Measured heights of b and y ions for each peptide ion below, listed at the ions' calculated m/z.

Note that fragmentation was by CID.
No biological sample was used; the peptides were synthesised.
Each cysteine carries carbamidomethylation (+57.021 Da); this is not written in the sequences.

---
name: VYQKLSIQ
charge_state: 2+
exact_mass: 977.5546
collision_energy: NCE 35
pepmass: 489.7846
Mz: [716.43, 263.14, 588.37, 440.25, 832.49, 358.72, 719.41, 391.20, 260.16, 460.28, 147.08, 632.38, 879.49, 347.19, 519.29, 416.75]
height: [100, 36, 30, 23, 21, 18, 15, 13, 11, 8, 7, 7, 5, 4, 4, 2]
ion: ["y6", "b2", "y5", "y7 2+", "b7", "y6 2+", "b6", "b3", "y2", "y4", "y1", "b5", "y7", "y3", "b4", "b7 2+"]

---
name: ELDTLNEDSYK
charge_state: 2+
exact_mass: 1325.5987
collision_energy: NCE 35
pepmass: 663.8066
Mz: [755.32, 572.29, 641.28, 868.40, 599.29, 1084.48, 969.45, 512.24, 542.74, 1180.50, 397.21, 485.23, 459.21, 243.13, 310.18, 815.38, 930.41, 1197.56, 358.16, 686.34, 434.71]
height: [100, 70, 35, 33, 30, 21, 17, 16, 12, 10, 9, 7, 6, 4, 4, 4, 4, 3, 2, 2, 1]
ion: ["y6", "b5", "y5", "y7", "y10 2+", "y9", "y8", "y4", "y9 2+", "b10", "y3", "y8 2+", "b4", "b2", "y2", "b7", "b8", "y10", "b3", "b6", "y7 2+"]

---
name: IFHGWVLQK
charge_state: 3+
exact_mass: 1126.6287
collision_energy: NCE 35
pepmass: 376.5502
Mz: [487.32, 507.78, 388.26, 434.25, 370.70, 261.16, 321.16, 491.27, 147.11, 194.63, 199.61, 244.17, 228.12, 275.17, 337.21, 365.72, 398.22, 427.24, 455.24, 641.32, 740.39, 730.42]
height: [100, 71, 26, 19, 17, 9, 9, 9, 7, 5, 5, 5, 3, 3, 3, 3, 3, 3, 3, 3, 3, 2]
ion: ["y4", "y8 2+", "y3", "y7 2+", "b6 2+", "b2", "b5 2+", "b8 2+", "y1", "y3 2+", "b3 2+", "y4 2+", "b4 2+", "y2", "y5 2+", "y6 2+", "b3", "b7 2+", "b4", "b5", "b6", "y6"]

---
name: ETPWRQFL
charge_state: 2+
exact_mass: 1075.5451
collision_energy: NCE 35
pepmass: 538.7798
Mz: [423.73, 846.46, 473.23, 563.33, 279.17, 231.10, 407.23, 749.41, 798.39, 328.15, 474.26, 945.46]
height: [100, 16, 12, 8, 4, 3, 3, 2, 2, 1, 1, 1]
ion: ["y6 2+", "y6", "b7 2+", "y4", "y2", "b2", "y3", "y5", "b6", "b3", "y7 2+", "b7"]

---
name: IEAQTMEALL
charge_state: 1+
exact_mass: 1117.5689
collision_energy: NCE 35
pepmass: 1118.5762
Mz: [987.48, 874.40, 674.32, 803.36, 876.45, 1005.49, 543.28, 677.35, 442.23, 805.41]
height: [100, 51, 7, 7, 5, 4, 3, 2, 1, 1]
ion: ["b9", "b8", "b6", "b7", "y8", "y9", "b5", "y6", "b4", "y7"]

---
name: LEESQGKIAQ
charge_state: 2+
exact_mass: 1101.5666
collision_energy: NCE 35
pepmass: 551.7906
Mz: [956.50, 860.45, 516.31, 243.13, 885.47, 731.40, 218.11, 587.27, 459.21, 644.29, 372.18, 495.25, 772.38, 430.73, 443.24, 478.76, 331.20, 989.49, 366.21, 386.70, 258.66]
height: [100, 92, 78, 44, 41, 33, 29, 26, 24, 22, 20, 19, 18, 16, 8, 7, 6, 4, 2, 2, 1]
ion: ["b9", "y8", "y5", "b2", "b8", "y7", "y2", "b5", "b4", "b6", "b3", "y9 2+", "b7", "y8 2+", "b8 2+", "b9 2+", "y3", "y9", "y7 2+", "b7 2+", "y5 2+"]

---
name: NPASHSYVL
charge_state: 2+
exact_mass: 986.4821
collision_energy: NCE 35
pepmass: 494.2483
Mz: [428.70, 856.39, 757.33, 437.23, 231.17, 379.17, 705.36, 370.17, 212.10, 388.70, 507.23, 776.39, 594.26]
height: [100, 47, 31, 15, 13, 13, 4, 3, 2, 2, 2, 2, 1]
ion: ["b8 2+", "b8", "b7", "y8 2+", "y2", "b7 2+", "y6", "b4", "b2", "y7 2+", "b5", "y7", "b6"]

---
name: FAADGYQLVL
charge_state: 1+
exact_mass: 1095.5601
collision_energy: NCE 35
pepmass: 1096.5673
Mz: [965.47, 866.40, 753.32, 625.26, 878.46, 462.20, 472.31, 807.42, 405.18, 949.50]
height: [100, 40, 9, 3, 3, 2, 2, 2, 1, 1]
ion: ["b9", "b8", "b7", "b6", "y8", "b5", "y4", "y7", "b4", "y9"]

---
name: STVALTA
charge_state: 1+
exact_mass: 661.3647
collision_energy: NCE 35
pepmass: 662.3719
Mz: [573.32, 472.28, 359.19, 474.29, 375.22, 288.16, 304.19]
height: [100, 91, 17, 8, 5, 3, 2]
ion: ["b6", "b5", "b4", "y5", "y4", "b3", "y3"]

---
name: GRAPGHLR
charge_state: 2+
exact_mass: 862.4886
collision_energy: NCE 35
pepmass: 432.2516
Mz: [403.74, 579.34, 650.37, 689.38, 175.12, 288.20, 345.20, 576.30, 214.13, 290.17, 325.69, 285.17, 425.26, 482.28, 382.22, 241.65, 806.47, 439.24]
height: [100, 34, 33, 27, 22, 19, 17, 15, 12, 10, 10, 8, 6, 6, 3, 2, 2, 1]
ion: ["y7 2+", "y5", "y6", "b7", "y1", "y2", "b7 2+", "b6", "b2", "y5 2+", "y6 2+", "b3", "y3", "y4", "b4", "y4 2+", "y7", "b5"]

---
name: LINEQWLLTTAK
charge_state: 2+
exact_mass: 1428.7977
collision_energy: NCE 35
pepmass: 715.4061
Mz: [1203.64, 420.25, 832.49, 602.32, 960.55, 533.33, 646.41, 1010.57, 784.40, 897.48, 1089.59, 319.20, 598.32, 658.86, 1111.61, 470.26, 227.18, 341.22, 480.78, 218.15, 545.30, 1212.66, 1283.70]
height: [100, 74, 72, 67, 54, 50, 45, 37, 30, 30, 27, 24, 22, 18, 16, 15, 11, 10, 3, 2, 2, 2, 2]
ion: ["y10", "y4", "y7", "y10 2+", "y8", "y5", "y6", "b8", "b6", "b7", "y9", "y3", "b5", "y11 2+", "b9", "b4", "b2", "b3", "y8 2+", "y2", "y9 2+", "b10", "b11"]

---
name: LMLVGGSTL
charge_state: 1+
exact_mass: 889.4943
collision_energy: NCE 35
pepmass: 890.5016
Mz: [759.41, 646.38, 533.29, 658.36, 571.33, 434.22, 358.22, 457.28, 514.31, 777.42]
height: [100, 87, 75, 73, 48, 38, 35, 25, 24, 11]
ion: ["b8", "y7", "y6", "b7", "b6", "y5", "b3", "b4", "b5", "y8"]

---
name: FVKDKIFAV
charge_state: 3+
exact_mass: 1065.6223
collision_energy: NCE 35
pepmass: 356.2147
Mz: [475.28, 247.14, 118.09, 346.70, 410.75, 439.76, 460.28, 189.12]
height: [100, 5, 4, 2, 2, 2, 2, 1]
ion: ["b8 2+", "b2", "y1", "y6 2+", "y7 2+", "b7 2+", "y8 2+", "y2"]

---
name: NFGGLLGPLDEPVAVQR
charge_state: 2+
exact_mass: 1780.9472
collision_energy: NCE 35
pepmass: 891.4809
Mz: [1180.63, 1123.61, 669.40, 1293.72, 798.45, 473.28, 602.33, 760.93, 1113.56, 913.47, 1479.78, 489.25, 984.51, 303.18, 402.25, 659.35, 1309.68, 869.49, 1380.72, 834.46, 376.16, 647.36, 703.90, 1607.84, 590.82, 732.41, 1463.82, 1520.84, 562.31, 1026.56, 1406.80]
height: [100, 62, 26, 26, 17, 12, 12, 11, 11, 10, 9, 8, 8, 6, 6, 6, 6, 5, 5, 4, 3, 3, 3, 3, 2, 2, 2, 2, 1, 1, 1]
ion: ["y11", "y10", "y6", "y12", "y7", "y4", "b6", "y15 2+", "b11", "y8", "b15", "b5", "b10", "y2", "y3", "b7", "b13", "b9", "b14", "y16 2+", "b4", "y12 2+", "y13 2+", "b16", "y11 2+", "y14 2+", "y14", "y15", "y10 2+", "y9", "y13"]